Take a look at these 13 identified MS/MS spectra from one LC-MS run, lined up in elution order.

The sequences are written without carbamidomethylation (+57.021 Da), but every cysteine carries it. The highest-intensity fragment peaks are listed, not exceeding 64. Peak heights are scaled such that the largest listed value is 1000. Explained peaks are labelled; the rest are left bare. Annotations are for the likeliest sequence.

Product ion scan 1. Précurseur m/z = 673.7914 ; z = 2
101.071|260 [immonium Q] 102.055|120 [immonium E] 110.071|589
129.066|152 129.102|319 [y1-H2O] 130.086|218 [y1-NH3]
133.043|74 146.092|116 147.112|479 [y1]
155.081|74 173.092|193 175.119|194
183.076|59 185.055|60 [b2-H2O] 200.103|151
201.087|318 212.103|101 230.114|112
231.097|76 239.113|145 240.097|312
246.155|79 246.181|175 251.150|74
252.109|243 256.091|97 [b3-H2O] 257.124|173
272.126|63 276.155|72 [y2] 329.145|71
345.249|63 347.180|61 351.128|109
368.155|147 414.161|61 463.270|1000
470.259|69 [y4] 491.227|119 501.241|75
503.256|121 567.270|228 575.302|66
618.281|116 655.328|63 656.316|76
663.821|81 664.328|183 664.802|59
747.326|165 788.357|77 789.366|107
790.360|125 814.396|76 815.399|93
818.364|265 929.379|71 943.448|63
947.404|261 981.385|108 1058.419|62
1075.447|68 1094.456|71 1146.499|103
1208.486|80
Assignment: DSAADQSDSPPEK
Probability: 85%
Next best: HNLCGETEEEK at M+1 [5%]
Another sequence also explains some of the peaks.

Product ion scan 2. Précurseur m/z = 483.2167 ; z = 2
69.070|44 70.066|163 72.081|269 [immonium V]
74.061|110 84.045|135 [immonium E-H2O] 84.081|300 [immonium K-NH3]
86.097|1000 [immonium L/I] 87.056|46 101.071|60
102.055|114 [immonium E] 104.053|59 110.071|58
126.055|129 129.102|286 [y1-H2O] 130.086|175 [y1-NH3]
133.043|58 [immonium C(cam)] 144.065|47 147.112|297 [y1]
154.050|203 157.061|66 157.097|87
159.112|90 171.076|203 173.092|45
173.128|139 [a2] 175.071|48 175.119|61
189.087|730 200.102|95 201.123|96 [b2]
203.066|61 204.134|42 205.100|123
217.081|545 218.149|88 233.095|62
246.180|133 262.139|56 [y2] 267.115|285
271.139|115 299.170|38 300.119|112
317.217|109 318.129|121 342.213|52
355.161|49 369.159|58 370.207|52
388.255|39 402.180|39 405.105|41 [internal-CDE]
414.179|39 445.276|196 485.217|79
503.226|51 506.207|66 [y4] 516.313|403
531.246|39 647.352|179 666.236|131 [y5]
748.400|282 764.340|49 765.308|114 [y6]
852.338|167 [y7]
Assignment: ISVCDEDK
Probability: 99%

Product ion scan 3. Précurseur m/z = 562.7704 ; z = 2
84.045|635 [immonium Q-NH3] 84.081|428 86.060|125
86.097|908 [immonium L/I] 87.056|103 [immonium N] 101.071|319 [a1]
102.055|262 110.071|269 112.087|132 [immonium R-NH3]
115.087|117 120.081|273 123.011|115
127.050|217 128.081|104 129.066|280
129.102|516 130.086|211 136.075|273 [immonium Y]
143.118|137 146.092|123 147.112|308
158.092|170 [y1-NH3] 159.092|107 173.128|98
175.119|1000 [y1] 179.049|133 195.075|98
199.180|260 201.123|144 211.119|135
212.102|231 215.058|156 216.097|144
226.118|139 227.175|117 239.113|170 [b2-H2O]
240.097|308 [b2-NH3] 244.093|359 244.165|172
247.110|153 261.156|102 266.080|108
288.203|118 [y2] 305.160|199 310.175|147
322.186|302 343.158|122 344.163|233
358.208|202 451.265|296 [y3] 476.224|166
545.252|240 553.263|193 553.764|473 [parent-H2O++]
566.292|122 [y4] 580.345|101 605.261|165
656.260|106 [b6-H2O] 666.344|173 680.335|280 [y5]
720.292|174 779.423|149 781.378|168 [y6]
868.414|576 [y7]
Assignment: QQSTNDYIR
Probability: 99%

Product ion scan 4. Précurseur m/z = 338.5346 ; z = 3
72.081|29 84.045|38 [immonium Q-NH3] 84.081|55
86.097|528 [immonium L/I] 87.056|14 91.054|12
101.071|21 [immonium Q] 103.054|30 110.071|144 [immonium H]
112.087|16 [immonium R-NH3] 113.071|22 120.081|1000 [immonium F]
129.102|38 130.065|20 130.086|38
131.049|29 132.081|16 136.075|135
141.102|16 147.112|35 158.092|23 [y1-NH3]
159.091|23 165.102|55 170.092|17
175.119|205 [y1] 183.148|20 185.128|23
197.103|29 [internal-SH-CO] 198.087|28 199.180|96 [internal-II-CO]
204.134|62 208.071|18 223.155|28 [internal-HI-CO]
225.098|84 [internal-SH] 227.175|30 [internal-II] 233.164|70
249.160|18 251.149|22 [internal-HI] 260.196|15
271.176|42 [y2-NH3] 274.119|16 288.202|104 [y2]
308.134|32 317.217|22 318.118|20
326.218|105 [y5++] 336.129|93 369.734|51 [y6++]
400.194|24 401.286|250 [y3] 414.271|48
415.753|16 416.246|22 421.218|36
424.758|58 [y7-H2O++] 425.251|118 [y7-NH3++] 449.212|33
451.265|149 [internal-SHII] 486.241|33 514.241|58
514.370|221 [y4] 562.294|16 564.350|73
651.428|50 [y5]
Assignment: FQSHIIIR
Probability: 99%

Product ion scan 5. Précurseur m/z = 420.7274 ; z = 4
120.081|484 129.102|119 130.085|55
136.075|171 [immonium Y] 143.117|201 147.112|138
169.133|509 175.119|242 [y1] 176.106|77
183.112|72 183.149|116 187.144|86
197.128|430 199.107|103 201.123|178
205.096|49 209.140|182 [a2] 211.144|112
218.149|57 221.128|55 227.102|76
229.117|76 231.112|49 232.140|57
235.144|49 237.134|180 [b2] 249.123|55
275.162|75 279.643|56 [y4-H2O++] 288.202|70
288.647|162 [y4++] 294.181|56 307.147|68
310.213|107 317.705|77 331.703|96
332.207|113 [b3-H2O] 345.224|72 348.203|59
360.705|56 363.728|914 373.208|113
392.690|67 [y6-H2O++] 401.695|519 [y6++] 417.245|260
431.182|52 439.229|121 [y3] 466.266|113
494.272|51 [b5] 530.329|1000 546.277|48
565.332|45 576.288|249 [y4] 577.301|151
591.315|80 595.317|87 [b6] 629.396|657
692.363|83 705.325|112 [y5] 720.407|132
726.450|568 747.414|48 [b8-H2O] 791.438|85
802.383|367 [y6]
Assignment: HVLSGTLGIPEHTYR
Probability: 99%
Probably co-isolated: IPVIIER [z=2] - b2 211.144, b3 310.213, y3 417.245, y4 530.329, y5 629.396, y6 726.450

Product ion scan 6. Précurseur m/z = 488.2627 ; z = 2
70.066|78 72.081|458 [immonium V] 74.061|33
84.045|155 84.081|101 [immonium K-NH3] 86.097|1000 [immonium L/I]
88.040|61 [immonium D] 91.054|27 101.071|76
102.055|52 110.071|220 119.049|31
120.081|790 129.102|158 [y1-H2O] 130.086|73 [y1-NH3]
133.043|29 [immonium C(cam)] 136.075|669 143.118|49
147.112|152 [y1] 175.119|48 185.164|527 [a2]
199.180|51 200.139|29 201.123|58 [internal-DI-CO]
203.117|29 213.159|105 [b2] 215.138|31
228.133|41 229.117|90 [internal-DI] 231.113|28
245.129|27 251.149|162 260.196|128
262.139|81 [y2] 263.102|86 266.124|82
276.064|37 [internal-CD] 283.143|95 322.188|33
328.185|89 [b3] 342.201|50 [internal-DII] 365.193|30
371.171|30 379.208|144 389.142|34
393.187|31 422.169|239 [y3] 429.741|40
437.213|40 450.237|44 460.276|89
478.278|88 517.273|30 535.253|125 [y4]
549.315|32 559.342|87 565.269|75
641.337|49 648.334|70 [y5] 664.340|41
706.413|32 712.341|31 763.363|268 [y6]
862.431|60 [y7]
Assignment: LVDIICDK
Probability: 99%

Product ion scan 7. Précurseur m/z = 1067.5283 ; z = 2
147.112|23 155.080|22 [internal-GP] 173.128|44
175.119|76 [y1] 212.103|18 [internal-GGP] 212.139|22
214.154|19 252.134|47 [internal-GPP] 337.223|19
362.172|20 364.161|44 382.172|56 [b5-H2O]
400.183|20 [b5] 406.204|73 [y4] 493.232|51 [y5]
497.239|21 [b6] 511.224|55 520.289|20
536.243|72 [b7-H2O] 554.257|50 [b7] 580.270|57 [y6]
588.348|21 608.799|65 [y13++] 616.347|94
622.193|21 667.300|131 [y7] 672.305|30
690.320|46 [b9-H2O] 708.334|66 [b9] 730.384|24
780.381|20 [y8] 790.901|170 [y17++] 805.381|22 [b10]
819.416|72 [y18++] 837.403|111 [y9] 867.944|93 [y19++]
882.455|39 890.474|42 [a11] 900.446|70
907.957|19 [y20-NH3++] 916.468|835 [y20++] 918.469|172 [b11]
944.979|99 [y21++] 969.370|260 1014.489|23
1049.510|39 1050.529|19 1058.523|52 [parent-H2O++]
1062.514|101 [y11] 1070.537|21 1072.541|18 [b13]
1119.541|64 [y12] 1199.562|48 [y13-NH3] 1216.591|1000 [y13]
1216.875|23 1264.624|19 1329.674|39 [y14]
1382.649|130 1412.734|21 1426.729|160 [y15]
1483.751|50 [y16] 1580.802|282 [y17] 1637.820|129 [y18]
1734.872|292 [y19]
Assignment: STGGPPGPGPLPGPQGLSSSSGSR
Probability: 99%

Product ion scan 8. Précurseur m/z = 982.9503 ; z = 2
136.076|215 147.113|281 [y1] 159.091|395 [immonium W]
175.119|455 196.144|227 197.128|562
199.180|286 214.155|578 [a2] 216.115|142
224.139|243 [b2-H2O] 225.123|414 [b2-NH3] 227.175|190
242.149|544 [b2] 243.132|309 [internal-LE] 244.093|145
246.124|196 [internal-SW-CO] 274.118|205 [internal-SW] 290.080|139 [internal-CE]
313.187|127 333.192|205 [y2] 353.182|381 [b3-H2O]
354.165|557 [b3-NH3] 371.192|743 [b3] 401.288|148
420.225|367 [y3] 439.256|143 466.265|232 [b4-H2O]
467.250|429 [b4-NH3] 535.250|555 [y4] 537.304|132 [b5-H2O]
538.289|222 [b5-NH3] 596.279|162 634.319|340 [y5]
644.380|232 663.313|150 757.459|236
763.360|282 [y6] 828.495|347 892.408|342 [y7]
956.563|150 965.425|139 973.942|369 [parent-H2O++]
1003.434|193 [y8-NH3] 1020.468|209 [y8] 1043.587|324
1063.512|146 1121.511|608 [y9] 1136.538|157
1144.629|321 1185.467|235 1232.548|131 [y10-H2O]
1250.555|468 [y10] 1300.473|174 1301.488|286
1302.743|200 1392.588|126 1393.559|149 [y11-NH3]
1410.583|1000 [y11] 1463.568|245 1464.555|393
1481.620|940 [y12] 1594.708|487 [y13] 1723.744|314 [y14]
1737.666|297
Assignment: QLELACETQEEVDSWK
Probability: 99%

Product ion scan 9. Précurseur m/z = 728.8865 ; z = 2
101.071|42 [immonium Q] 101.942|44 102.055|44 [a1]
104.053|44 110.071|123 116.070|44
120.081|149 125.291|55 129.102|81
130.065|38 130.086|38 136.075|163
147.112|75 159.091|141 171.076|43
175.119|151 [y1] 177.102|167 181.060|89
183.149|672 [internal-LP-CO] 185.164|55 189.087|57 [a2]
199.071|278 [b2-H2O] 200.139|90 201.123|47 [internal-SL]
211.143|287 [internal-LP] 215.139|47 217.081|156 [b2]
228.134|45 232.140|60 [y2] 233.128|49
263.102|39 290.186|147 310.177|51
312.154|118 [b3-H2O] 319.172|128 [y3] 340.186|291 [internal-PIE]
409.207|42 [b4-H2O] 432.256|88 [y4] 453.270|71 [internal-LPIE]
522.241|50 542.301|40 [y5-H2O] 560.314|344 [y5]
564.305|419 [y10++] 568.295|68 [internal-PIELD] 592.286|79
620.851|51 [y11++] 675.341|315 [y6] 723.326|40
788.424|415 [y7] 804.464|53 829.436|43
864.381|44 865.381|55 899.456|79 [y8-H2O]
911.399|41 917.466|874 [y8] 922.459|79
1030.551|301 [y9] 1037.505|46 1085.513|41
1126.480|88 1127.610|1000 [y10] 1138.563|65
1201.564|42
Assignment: ESLPIELDQLSGR
Probability: 99%

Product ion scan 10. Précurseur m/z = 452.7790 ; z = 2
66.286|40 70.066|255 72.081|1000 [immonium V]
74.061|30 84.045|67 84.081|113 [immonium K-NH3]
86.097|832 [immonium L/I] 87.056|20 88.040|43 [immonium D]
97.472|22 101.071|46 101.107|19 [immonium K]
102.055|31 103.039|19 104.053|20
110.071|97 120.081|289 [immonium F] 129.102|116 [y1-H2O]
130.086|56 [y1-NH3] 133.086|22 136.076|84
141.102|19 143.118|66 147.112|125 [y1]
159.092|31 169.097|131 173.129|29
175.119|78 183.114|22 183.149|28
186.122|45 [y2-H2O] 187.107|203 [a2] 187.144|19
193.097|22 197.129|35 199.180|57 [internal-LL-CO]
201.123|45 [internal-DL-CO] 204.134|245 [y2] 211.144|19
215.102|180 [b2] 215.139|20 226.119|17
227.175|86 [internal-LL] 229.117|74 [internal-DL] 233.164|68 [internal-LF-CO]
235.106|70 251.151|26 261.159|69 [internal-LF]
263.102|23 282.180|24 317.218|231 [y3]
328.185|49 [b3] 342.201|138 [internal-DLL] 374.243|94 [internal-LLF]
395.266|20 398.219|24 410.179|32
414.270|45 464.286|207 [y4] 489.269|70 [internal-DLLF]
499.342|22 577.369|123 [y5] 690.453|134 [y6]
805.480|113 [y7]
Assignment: VDLLFLGK
Probability: 99%

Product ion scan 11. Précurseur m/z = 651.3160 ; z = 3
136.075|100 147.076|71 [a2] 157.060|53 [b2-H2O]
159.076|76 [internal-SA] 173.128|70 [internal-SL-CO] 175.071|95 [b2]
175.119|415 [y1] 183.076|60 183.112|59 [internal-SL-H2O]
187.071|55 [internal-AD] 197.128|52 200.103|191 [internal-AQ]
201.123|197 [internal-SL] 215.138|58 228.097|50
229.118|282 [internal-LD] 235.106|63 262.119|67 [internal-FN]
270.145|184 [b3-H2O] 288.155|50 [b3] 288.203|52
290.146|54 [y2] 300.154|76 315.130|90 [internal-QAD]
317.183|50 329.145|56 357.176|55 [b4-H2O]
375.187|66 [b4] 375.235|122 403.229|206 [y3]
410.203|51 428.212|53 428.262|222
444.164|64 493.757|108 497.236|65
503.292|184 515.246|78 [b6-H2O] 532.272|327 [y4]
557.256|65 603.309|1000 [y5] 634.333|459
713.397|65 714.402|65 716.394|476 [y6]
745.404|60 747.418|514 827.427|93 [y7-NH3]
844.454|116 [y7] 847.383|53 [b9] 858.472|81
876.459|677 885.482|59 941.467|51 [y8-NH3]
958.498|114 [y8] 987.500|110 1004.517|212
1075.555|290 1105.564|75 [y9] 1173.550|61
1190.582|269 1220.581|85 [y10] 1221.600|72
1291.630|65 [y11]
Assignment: SSLSSAQADFNQLAELDR
Probability: 99%

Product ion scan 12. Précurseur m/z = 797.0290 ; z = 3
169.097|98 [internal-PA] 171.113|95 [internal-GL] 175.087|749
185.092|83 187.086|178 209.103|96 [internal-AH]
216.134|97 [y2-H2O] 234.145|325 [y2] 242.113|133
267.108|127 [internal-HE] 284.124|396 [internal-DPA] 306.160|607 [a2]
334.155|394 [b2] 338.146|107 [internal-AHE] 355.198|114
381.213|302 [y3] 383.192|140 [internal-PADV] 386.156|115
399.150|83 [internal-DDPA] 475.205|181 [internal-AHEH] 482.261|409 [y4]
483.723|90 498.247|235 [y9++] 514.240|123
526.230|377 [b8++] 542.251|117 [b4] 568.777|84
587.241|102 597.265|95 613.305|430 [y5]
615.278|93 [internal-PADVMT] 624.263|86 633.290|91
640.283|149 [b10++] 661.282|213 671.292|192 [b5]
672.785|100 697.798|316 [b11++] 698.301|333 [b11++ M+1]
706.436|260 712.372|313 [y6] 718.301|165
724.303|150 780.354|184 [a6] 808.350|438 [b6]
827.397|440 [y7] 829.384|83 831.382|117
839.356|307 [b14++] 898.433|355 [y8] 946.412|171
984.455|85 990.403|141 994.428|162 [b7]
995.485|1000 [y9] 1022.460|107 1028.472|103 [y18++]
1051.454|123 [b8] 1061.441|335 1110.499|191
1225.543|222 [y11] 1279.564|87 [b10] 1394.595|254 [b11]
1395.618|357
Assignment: FWAHEHWGLDDPADVMTFSK
Probability: 99%

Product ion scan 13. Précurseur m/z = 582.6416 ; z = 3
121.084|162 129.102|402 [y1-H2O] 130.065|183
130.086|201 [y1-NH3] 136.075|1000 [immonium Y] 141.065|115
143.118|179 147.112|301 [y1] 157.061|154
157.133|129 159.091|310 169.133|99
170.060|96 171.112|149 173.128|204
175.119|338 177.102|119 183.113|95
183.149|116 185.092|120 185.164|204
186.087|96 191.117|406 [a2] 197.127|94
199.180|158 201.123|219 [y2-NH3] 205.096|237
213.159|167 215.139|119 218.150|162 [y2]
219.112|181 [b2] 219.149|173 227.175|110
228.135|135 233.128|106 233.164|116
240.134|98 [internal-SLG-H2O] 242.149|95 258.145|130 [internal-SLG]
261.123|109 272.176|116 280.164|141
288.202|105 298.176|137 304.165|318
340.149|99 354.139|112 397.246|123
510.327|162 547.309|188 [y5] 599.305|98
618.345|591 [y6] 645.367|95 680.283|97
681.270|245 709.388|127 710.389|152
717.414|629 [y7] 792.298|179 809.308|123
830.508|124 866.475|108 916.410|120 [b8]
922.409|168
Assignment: AFYSLGNYLVASEIAK
Probability: 90%

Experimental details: The sample is from Mus musculus. Digestion enzyme: trypsin. Fragment spectra were generated by HCD and measured on Q Exactive Plus.